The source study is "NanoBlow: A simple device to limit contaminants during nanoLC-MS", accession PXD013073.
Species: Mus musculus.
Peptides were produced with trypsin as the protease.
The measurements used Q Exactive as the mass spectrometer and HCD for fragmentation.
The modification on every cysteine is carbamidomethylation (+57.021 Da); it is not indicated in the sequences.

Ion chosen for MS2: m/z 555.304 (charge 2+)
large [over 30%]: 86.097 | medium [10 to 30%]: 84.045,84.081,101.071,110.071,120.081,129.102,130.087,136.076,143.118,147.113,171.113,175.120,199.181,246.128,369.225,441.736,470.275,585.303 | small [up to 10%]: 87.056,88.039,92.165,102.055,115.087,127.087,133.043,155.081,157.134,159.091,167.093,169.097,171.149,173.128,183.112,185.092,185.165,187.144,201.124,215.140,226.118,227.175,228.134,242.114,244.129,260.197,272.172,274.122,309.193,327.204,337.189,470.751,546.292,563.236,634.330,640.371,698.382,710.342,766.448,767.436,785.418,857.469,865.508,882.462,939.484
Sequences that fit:
  GLGPSIDTPPR	0.99
Modifications: none
Bond coverage: 9 of 10
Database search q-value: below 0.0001
Protein match: SLIT-ROBO Rho GTPase-activating protein 3 (Srgap3, Q812A2)
Location: 878-888
Organism: Mus musculus
Precursor neutral mass: 1108.593 Da
Residues whose order the peaks leave open: G1-L2
Matched peaks: 86.097 = imm. L/I, 88.039 = imm. D, 127.087 = int GP-CO, 143.118 = a2, 155.081 = int GP, 171.113 = b2, 173.128 = int SI-CO, 175.120 = y1, 183.112 = int SI-H2O, 185.092 = int PS, 201.124 = int SI, 228.134 = b3, 242.114 = int GPS, 272.172 = y2, 369.225 = y3, 441.736 = y8²⁺, 470.275 = y4, 546.292 = p-H2O²⁺, 585.303 = y5, 698.382 = y6, 785.418 = y7, 882.462 = y8, 939.484 = y9